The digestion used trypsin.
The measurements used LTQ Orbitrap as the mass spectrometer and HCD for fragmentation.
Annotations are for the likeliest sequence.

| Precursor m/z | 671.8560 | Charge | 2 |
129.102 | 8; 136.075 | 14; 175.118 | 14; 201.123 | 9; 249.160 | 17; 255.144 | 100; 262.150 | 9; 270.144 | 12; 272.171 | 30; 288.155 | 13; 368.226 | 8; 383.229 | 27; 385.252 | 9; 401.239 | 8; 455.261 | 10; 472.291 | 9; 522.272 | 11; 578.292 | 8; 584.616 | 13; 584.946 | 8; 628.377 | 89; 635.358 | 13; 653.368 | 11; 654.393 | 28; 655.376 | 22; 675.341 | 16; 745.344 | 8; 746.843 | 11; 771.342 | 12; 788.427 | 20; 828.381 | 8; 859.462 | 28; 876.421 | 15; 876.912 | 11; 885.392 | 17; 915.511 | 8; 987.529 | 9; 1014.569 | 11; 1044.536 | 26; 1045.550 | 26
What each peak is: y1 at 175.118, y2 at 262.150, y11-NH3^2 at 578.292, y6 at 675.341, y7 at 788.427, y8 at 859.462, y9 at 987.529, y10 at 1044.536
Candidate peptides:
1. IGQGQALNEVASR (confidence 99%)
Chemical formula: C55H95N19O20
Calculated mass: 1341.7001 Da
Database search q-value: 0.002
Neutral mass: 1341.697 Da
Termini: one end was not made by the enzyme